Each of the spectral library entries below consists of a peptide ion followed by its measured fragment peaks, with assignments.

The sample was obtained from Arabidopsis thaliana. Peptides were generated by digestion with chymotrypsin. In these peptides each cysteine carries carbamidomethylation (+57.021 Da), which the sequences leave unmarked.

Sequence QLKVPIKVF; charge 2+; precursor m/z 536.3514
214.159 <787> <a(2)>,
224.139 <846> <b(2)-H2O>,
227.136 <517>,
265.153 <1506> <y(2)>,
339.223 <624>,
339.239 <5063> <internal PIK>,
341.255 <793> <internal LKV>,
351.234 <2163>,
353.219 <1370> <b(3)-NH3>,
369.247 <2937>,
393.250 <4062> <y(3)>,
410.314 <1697>,
420.298 <709>,
424.293 <2073>,
430.807 <1024>,
433.295 <1453>,
434.280 <601>,
435.275 <692>,
435.799 <2098>,
438.309 <5796> <internal LKVP>,
440.319 <1846>,
451.303 <4121> <b(4)-H2O>,
452.289 <6528> <b(4)-NH3>,
453.812 <743> <b(8) 2+>,
454.316 <1429>,
469.293 <843>,
469.313 <5591> <b(4)>,
509.383 <773>,
518.329 <562>,
520.348 <706>,
527.343 <4468> <precursor-H2O 2+>,
548.359 <1050> <b(5)-H2O>,
549.342 <2314> <b(5)-NH3>,
551.379 <656>,
563.357 <1266>,
566.367 <1185> <b(5)>,
566.403 <741>,
579.377 <1525>,
585.375 <544>,
603.389 <10000> <y(5)>,
634.430 <1582>,
647.460 <1973>,
661.427 <9336>,
662.402 <548>,
662.462 <803>,
665.469 <1772>,
679.452 <4856> <b(6)>,
679.478 <571>,
702.457 <2830> <y(6)>,
703.442 <573>,
778.552 <822>,
789.520 <2324>,
789.536 <3591> <b(7)-H2O>,
790.500 <596>,
807.545 <2277> <b(7)>,
830.547 <3384> <y(7)>,
861.597 <1469>,
870.586 <3906>,
888.600 <6475> <b(8)-H2O>,
906.583 <1107>,
943.638 <647> <y(8)>,
1036.657 <1150>,
1053.676 <8350>,
1071.698 <4922> <precursor>
Estimated confidence: almost certain

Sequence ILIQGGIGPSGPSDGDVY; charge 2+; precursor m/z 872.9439
227.176 <646> <b(2)>,
281.145 <2803> <y(2)>,
340.262 <1235> <b(3)>,
387.151 <671> <internal DGDV>,
412.259 <616> <internal LIQG>,
452.248 <1124>,
454.302 <591>,
468.321 <1315> <b(4)>,
469.278 <1306>,
472.167 <1876> <internal PSDGD>,
474.176 <732>,
483.187 <663>,
508.310 <652> <b(5)-NH3>,
511.179 <657>,
529.186 <3210>,
541.236 <660>,
554.372 <925>,
564.352 <572> <b(6)-H2O>,
565.330 <964> <b(6)-NH3>,
571.239 <1404> <internal PSDGDV>,
582.359 <4543> <b(6)>,
589.331 <1113>,
598.247 <1514>,
628.254 <1685>,
639.387 <1306>,
650.428 <936>,
655.272 <895>,
667.449 <2487> <a(7)>,
695.446 <10000> <b(7)>,
713.271 <2251>,
735.441 <878> <b(8)-NH3>,
752.282 <1091>,
752.306 <4939> <y(7)>,
752.429 <1017>,
752.468 <4883> <b(8)>,
764.388 <1011>,
767.400 <1075>,
770.295 <7104>,
771.283 <619>,
784.350 <823>,
809.297 <1022>,
809.332 <2423> <y(8)>,
813.346 <602>,
849.511 <986> <b(9)>,
851.353 <903>,
863.431 <575>,
869.369 <4285>,
883.375 <917>,
919.532 <1215> <b(10)-NH3>,
936.549 <3684> <b(10)>,
940.405 <635>,
975.554 <801> <b(11)-H2O>,
993.574 <2091> <b(11)>,
997.419 <2168>,
1032.421 <983> <y(11)-H2O>,
1050.388 <575>,
1050.436 <5977> <y(11)>,
1428.705 <1367>,
1446.717 <3181> <b(16)-H2O>,
1464.728 <2972> <b(16)>,
1535.808 <829> <a(17)>,
1545.790 <1317> <b(17)-H2O>,
1563.810 <1516> <b(17)>,
1743.874 <956>
Estimated confidence: almost certain